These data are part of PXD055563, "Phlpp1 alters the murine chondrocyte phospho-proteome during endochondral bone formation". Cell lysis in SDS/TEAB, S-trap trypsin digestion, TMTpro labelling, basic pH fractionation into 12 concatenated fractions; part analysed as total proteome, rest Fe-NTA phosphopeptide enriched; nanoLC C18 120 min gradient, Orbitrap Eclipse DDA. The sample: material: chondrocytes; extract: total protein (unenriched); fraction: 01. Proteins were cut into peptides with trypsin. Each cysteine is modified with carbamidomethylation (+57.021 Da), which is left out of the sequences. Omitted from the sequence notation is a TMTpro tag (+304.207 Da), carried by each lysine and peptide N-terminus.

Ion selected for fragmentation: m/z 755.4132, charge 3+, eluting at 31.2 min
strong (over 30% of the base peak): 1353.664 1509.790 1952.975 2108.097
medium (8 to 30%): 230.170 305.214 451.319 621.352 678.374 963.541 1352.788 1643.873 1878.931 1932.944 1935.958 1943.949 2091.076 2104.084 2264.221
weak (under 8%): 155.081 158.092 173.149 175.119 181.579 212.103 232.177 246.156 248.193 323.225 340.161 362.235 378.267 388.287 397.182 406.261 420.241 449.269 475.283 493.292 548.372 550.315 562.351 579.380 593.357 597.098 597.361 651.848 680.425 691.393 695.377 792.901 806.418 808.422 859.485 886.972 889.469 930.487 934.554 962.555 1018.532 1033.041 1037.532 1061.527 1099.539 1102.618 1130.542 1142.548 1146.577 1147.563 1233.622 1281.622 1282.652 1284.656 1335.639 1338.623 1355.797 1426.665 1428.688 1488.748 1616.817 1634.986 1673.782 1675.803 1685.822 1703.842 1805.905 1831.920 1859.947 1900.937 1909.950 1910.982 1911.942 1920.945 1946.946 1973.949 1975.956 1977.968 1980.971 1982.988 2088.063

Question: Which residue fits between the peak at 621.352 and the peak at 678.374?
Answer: The step is 57.022; glycine (G) has residue mass 57.021 and matches it.

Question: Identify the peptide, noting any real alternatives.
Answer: TSGAGPNQQRPGETQK - very strong

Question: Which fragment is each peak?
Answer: 305.21: whole tag | 378.27: a1 | 406.26: b1 | 451.32: y1 | 475.28: b2-H2O | 493.29: b2 | 550.32: b3 | 562.35: y2-NH3 | 579.38: y2 | 593.36: a4 | 621.35: b4 | 678.37: b5 | 680.43: y3 | 792.90: b13++ | 889.47: b7 | 963.54: y6 | 1102.62: y7-NH3 | 1284.66: b10-NH3 | 1643.87: y12 | 2264.22: precursor

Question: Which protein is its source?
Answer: E3 ubiquitin-protein ligase RNF25 (Rnf25, Q9QZR0), residues 316 to 331.

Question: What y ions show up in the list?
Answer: y1, y2, y3, y6 and y12.